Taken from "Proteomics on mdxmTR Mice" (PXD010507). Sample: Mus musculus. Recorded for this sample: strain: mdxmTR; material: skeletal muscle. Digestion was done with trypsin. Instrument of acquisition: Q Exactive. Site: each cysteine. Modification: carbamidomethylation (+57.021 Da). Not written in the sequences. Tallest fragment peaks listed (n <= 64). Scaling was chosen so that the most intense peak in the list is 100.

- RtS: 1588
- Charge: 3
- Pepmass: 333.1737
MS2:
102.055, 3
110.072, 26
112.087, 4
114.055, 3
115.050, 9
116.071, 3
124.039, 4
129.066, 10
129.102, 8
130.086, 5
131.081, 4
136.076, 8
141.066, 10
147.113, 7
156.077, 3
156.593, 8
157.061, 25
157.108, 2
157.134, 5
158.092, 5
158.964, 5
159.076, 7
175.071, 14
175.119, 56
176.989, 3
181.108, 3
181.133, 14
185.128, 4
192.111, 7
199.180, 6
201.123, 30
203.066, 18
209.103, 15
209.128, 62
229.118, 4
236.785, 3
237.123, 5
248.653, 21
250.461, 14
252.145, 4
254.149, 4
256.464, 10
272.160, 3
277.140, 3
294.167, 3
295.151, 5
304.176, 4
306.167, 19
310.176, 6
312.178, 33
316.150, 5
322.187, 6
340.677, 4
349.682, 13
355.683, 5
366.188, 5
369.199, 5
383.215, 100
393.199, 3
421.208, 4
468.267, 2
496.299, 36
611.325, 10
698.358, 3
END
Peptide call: KEEIDAHR
P(correct): 0.60
Runners-up: KEEDIAHR (prob. 0.30)
Measured neutral mass: 996.499 Da
Marked peaks under the best match: 102.055 [E immonium]; 110.072 [H immonium]; 112.087 [R-17 immonium]; 156.593 [y2^2]; 157.108 [y1-18]; 158.092 [y1-17]; 175.119 [y1]; 192.111 [y3^2]; 294.167 [y2-18]; 295.151 [y2-17]; 306.167 [y5^2]; 312.178 [y2]; 366.188 [y3-17]; 383.215 [y3]; 611.325 [y5]